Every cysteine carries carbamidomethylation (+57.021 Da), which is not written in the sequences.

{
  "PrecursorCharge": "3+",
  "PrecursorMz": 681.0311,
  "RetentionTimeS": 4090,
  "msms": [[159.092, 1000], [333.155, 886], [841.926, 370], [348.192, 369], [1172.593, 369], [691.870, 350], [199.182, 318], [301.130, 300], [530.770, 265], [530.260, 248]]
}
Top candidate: AQATHWGAHVLPIWNALGV (0.60)
Labelled peaks: 530.260 (b10 2+); 1172.593 (b11 +L); 691.870 (b13 2+ +PI); 841.926 (b15 2+ +WN); 301.130 (internal-WN); 159.092 (Imm-W)

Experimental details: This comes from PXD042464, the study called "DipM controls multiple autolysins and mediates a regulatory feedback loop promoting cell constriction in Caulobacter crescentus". Material from Caulobacter vibrioides was analysed. For digestion, trypsin was used. Peptides were fragmented with HCD and the spectra were recorded on Q Exactive Plus.